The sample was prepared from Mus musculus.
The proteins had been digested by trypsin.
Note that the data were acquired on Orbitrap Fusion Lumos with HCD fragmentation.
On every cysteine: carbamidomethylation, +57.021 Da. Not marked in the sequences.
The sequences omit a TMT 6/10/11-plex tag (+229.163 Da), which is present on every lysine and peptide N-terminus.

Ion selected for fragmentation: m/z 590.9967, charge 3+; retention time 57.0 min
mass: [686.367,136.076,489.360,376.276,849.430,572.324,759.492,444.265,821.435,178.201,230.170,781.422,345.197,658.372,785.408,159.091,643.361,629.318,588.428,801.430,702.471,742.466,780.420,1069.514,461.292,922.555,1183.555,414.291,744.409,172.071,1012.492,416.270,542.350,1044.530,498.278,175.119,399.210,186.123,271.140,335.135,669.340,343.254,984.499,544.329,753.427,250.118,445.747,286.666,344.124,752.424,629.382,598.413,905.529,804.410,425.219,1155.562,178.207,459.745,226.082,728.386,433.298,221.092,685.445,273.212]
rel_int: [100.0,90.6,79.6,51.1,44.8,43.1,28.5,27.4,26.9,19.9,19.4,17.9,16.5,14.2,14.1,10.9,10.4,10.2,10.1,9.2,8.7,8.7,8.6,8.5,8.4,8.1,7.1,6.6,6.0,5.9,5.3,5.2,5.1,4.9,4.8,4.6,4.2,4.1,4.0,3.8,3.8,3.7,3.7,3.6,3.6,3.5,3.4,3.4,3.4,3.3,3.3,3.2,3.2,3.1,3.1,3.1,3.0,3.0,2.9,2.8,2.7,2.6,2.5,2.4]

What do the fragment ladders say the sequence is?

Converting the precursor at m/z 590.9967 (3+) to neutral mass gives 1769.968 Da.

y series (read from the C-terminus; start 19.018, water plus a proton):
y1 376.276: +357.258 = K(+229.16)
y2 489.360: +113.084 = L/I
y3 588.428: +99.068 = V
y4 702.471: +114.043 = N
y5 759.492: +57.021 = G
y6 922.555: +163.063 = Y
Step from the last y ion to MH+: 848.42 = an open gap

From a start of one proton (1.007), the b ions read from the N-terminal end:
b1 345.197: +344.190 = D with the terminal +229.16
b2 444.265: +99.068 = V
b3 572.324: +128.059 = Q
b4 686.367: +114.043 = N
b5 849.430: +163.063 = Y
b6 1012.492: +163.062 = Y
b7 1069.514: +57.022 = G
b8 1183.555: +114.041 = N
Last b ion to MH+ minus water: 569.41 = an open gap

The match is the peptide DVQNYYGNVLK. Its calculated mass is 1769.972 Da. The mass differences alone cannot distinguish L from I.

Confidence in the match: near certain
Peak assignments: 136.08 -> imm(Y) | 172.07 -> int(GN) | 221.09 -> int(YG) | 230.17 -> intact tag | 271.14 -> int(GNV) | 335.14 -> int(YGN) | 345.20 -> b1 | 376.28 -> y1 | 416.27 -> a2 | 444.27 -> b2 | 489.36 -> y2 | 544.33 -> a3 | 572.32 -> b3 | 588.43 -> y3 | 658.37 -> a4 | 669.34 -> b4-NH3 | 685.45 -> y4-NH3 | 686.37 -> b4 | 702.47 -> y4 | 742.47 -> y5-NH3 | 759.49 -> y5 | 821.44 -> a5 | 849.43 -> b5 | 905.53 -> y6-NH3 | 922.56 -> y6 | 984.50 -> a6 | 1012.49 -> b6 | 1069.51 -> b7 | 1155.56 -> a8 | 1183.56 -> b8